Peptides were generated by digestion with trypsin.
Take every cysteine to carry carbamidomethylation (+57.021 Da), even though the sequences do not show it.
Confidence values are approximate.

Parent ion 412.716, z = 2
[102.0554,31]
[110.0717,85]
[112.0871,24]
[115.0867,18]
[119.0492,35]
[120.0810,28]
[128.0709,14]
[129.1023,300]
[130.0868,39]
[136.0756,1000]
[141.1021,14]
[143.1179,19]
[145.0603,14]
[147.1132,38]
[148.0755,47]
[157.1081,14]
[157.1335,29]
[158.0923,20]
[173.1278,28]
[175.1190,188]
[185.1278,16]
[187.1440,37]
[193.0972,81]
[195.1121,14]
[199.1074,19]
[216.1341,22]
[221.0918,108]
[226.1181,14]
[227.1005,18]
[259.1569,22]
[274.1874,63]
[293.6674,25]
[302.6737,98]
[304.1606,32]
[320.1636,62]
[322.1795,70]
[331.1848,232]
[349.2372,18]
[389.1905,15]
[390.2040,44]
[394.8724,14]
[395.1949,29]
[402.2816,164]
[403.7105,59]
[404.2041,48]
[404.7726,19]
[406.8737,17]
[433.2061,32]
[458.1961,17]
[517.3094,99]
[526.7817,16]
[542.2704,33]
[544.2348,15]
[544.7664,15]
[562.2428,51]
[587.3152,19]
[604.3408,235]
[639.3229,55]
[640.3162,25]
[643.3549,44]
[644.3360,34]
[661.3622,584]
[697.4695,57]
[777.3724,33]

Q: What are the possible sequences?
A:
  YGSDKVR [0.99]

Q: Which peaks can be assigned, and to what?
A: 136.0756 [imm. Y] | 661.3622 [y6] | 604.3408 [y5] | 331.1848 [y6++] | 175.1190 [y1] | 402.2816 [y3] | 221.0918 [b2] | 517.3094 [y4] | 302.6737 [y5++] | 193.0972 [a2] | 322.1795 [y6-H2O++] | 274.1874 [y2] | 403.7105 [parent-H2O++] | 404.2041 [parent-NH3++] | 643.3549 [y6-H2O] | 644.3360 [y6-NH3] | 293.6674 [y5-H2O++] | 112.0871 [imm. R-NH3] | 259.1569 [y4++] | 158.0923 [y1-NH3] | 587.3152 [y5-NH3] | 157.1081 [y1-H2O] | 145.0603 [GS internal]

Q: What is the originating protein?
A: Dolichyl-phosphate beta-glucosyltransferase (Alg5, Q9DB25), residues 127 to 133.

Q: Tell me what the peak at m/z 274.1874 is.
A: The peak at m/z 274.1874 belongs to y2, i.e. the last 2 residues (VR), charge 1+.

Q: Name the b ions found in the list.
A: b2.